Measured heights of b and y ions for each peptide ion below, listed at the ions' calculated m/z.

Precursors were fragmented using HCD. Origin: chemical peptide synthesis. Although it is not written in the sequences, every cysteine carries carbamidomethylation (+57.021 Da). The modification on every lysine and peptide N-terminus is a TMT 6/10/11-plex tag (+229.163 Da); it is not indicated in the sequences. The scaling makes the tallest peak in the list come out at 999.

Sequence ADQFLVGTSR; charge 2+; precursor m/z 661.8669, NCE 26
(1148.615) 90 b9
(1061.583) 90 b8
(1022.527) 180 y9
(960.535) 100 b7
(907.500) 669 y8
(903.514) 340 b6
(804.445) 400 b5
(779.441) 100 y7
(691.361) 270 b4
(632.373) 110 y6
(544.293) 160 b3
(519.289) 110 y5
(420.220) 140 y4
(416.234) 999 b2
(363.199) 20 y3
(301.207) 200 b1
(262.151) 50 y2
(175.119) 320 y1

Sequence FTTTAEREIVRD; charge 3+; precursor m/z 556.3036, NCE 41
(880.461) 228 b6
(751.419) 354 b5
(689.382) 847 b10++
(680.382) 607 b4
(645.836) 316 y11++
(639.848) 809 b9++
(631.341) 670 y5
(583.306) 999 b8++
(579.334) 557 b3
(518.785) 278 b7++
(502.298) 519 y4
(478.286) 544 b2
(394.225) 480 y6++
(389.214) 253 y3
(377.239) 341 b1
(290.146) 278 y2
(134.045) 278 y1

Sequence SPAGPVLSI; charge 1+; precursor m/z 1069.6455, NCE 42
(851.519) 20 b7
(738.435) 90 b6
(639.366) 80 b5
(542.314) 490 b4
(485.292) 360 b3
(414.255) 70 b2
(332.218) 10 y3
(317.202) 999 b1
(219.134) 70 y2
(132.102) 10 y1

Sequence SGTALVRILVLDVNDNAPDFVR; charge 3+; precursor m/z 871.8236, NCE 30
(1699.901) 30 y15
(1473.733) 40 y13
(1374.665) 70 y12
(1261.581) 100 y11
(1220.176) 110 b21++
(1170.642) 80 b20++
(1149.134) 70 y21++
(1146.554) 440 y10
(1097.107) 490 b19++
(1070.100) 30 y19++
(1047.485) 90 y9
(1034.581) 20 y18++
(991.068) 270 b17++
(978.039) 20 y17++
(955.549) 140 b16++
(933.442) 40 y8
(898.528) 769 b15++
(841.014) 70 b14++
(818.416) 470 y7
(783.993) 90 b13++
(758.461) 30 b6
(737.370) 20 y13++
(734.458) 999 b12++
(704.373) 60 y6
(676.945) 100 b11++
(659.393) 80 b5
(633.336) 80 y5
(620.403) 100 b10++
(570.869) 70 b9++
(546.308) 20 b4
(514.327) 20 b8++
(457.785) 140 b7++
(421.256) 400 y3
(374.224) 20 b2
(317.202) 30 b1
(175.119) 190 y1

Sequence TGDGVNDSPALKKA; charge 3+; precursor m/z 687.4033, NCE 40
(1401.847) 50 y9
(1287.804) 40 y8
(1256.632) 50 b11
(1172.777) 50 y7
(1143.548) 160 b10
(1085.745) 190 y6
(988.692) 60 y5
(975.458) 120 b8
(917.655) 90 y4
(888.426) 639 b7
(865.496) 50 y13++
(807.449) 70 b12++
(804.571) 130 y3
(779.472) 210 y11++
(773.399) 120 b6
(701.427) 170 y9++
(659.356) 240 b5
(644.405) 70 y8++
(586.892) 999 y7++
(560.288) 250 b4
(543.376) 360 y6++
(503.266) 819 b3
(459.331) 70 y4++
(447.313) 300 y2
(402.789) 40 y3++
(388.239) 220 b2
(331.218) 180 b1

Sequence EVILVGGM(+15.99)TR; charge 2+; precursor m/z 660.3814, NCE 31
(897.561) 999 b7
(862.482) 333 y8
(783.518) 999 b5
(684.449) 999 b4
(571.365) 666 b3
(458.281) 666 b2
(359.213) 666 b1
(175.119) 333 y1

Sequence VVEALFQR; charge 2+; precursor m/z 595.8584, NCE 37
(888.539) 260 b6
(862.478) 450 y7
(763.410) 190 y6
(741.471) 999 b5
(634.367) 270 y5
(628.387) 669 b4
(557.350) 310 b3
(450.246) 40 y3
(428.307) 130 b2
(329.239) 300 b1
(303.178) 60 y2
(175.119) 729 y1

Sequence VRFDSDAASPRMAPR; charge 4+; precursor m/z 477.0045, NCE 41
(1091.568) 20 b8
(1020.531) 40 b7
(949.494) 40 b6
(747.435) 20 b4
(710.836) 30 y13++
(638.330) 40 b10++
(589.804) 130 b9++
(579.788) 260 y11++
(577.633) 30 b14+++
(546.288) 250 b8++
(545.282) 60 b13+++
(536.272) 190 y10++
(526.260) 20 y14+++
(521.603) 30 b12+++
(510.769) 390 b7++
(478.758) 619 y9++
(477.923) 150 b11+++
(475.251) 999 b6++
(474.249) 300 y4
(443.240) 110 y8++
(417.737) 60 b5++
(407.721) 70 y7++
(374.221) 470 b4++
(364.205) 100 y6++
(343.209) 130 y3
(329.239) 140 b1
(316.708) 10 b3++
(272.172) 130 y2
(243.174) 160 b2++
(175.119) 360 y1

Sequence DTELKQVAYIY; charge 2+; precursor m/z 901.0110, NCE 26
(1456.825) 20 y10
(1343.793) 20 b8
(1272.756) 20 b7
(1226.735) 20 y8
(1173.688) 10 b6
(1113.651) 10 y7
(1045.629) 20 b5
(810.474) 979 b10++
(753.932) 999 b9++
(688.371) 30 b4
(672.400) 529 b8++
(636.882) 280 b7++
(587.348) 100 b6++
(575.287) 40 b3
(523.318) 40 b5++
(446.245) 10 b2
(345.197) 50 b1
(295.165) 20 y2

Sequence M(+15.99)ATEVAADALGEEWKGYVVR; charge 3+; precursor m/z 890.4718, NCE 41
(1821.970) 60 y14
(1750.932) 70 y13
(1635.906) 120 y12
(1564.869) 120 y11
(1451.784) 380 y10
(1394.763) 60 y9
(1265.720) 130 y8
(1147.105) 50 y19++
(1136.678) 230 y7
(1111.586) 100 y18++
(1105.540) 50 b9
(1061.062) 80 y17++
(1034.503) 90 b8
(996.541) 60 y16++
(950.598) 130 y6
(947.007) 110 y15++
(911.488) 90 y14++
(875.970) 70 y13++
(848.439) 110 b6
(818.456) 569 y12++
(782.938) 60 y11++
(777.401) 240 b5
(726.396) 220 y10++
(678.333) 420 b4
(633.364) 200 y8++
(593.341) 330 y5
(568.843) 300 y7++
(549.290) 70 b3
(536.319) 90 y4
(475.803) 40 y6++
(448.243) 70 b2
(377.206) 160 b1
(373.256) 90 y3
(274.187) 110 y2
(175.119) 999 y1

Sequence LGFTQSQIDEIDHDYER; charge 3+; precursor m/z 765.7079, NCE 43
(1304.575) 50 y10
(1219.652) 30 b9
(1191.491) 130 y9
(1076.464) 90 y8
(991.541) 110 b7
(948.424) 30 y15++
(947.422) 80 y7
(863.482) 170 b6
(834.338) 170 y6
(776.450) 350 b5
(719.311) 729 y5
(648.392) 569 b4
(596.249) 10 y9++
(582.252) 280 y4
(547.344) 999 b3
(467.225) 739 y3
(417.672) 50 y6++
(400.276) 689 b2
(360.159) 110 y5++
(343.254) 290 b1
(304.162) 70 y2
(175.119) 450 y1

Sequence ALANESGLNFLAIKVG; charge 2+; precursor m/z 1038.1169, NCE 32
(1430.784) 150 b12
(1359.747) 130 b11
(1347.820) 150 y11
(1260.788) 70 y10
(1246.663) 140 b10
(1099.594) 140 b9
(1090.682) 150 y8
(1000.601) 440 b15++
(985.552) 150 b8
(976.639) 130 y7
(951.067) 999 b14++
(872.468) 140 b7
(829.571) 150 y6
(815.446) 210 b6
(728.414) 330 b5
(716.487) 310 y5
(645.450) 350 y4
(599.371) 230 b4
(532.366) 579 y3
(485.328) 430 b3
(414.291) 519 b2
(301.207) 470 b1

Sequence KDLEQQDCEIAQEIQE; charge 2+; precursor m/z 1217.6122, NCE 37
(1604.799) 50 b9
(1475.756) 10 b8
(1315.726) 110 b7
(1200.699) 50 b6
(1072.640) 110 b5
(1023.514) 30 b13++
(958.993) 60 b12++
(944.582) 180 b4
(894.964) 170 b11++
(859.445) 280 b10++
(815.539) 90 b3
(802.903) 999 b9++
(738.382) 340 b8++
(702.455) 420 b2
(587.428) 150 b1
(389.203) 40 y3
(276.119) 130 y2
(148.060) 20 y1